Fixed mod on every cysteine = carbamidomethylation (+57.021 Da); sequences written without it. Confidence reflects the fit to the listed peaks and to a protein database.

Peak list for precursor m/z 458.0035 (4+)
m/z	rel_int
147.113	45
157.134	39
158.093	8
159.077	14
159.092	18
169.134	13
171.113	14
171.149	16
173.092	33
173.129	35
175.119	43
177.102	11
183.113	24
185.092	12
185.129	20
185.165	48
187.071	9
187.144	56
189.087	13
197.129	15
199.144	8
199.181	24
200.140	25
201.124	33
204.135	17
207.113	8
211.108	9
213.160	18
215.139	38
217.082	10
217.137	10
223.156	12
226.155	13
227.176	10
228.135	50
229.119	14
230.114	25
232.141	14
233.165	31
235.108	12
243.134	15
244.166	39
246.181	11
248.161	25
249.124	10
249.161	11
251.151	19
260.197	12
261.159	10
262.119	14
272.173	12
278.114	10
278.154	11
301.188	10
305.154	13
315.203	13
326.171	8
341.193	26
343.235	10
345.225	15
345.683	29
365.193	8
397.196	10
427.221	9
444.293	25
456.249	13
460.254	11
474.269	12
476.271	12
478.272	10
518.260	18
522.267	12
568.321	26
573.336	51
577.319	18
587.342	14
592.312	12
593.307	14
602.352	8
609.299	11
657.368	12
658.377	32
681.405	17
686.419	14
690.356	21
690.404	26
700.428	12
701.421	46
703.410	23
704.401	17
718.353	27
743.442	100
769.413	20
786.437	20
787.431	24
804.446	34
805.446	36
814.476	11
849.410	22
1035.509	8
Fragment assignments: 147.113: y(1); 204.135: y(2); 223.156: a(2); 251.151: b(2); 305.154: b(5)++; 341.193: y(3); 397.196: b(7)++; 518.260: b(9)++; 568.321: y(5); 609.299: b(5); 681.405: y(6); 1035.509: b(9)
Best match: HLKDDPSIEIINIHGK 90%
Modified residues: none
Bonds covered: 9 of 15
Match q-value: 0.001
Neutral mass: 1827.985 Da

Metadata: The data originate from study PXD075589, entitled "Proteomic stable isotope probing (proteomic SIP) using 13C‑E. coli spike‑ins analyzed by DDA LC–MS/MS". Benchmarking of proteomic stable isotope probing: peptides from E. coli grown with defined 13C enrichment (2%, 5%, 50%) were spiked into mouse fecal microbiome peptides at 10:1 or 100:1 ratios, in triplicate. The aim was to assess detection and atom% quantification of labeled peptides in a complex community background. Sample conditions: organism: mouse gut microbiome with Escherichia coli spike-in; material: feces peptides spiked with E. coli peptides; treatment: 13C-labeled E. coli peptide spike-in; dose: 2 atom% 13C. The digest was prepared with trypsin. Fragmentation by HCD; spectra measured on Orbitrap Fusion.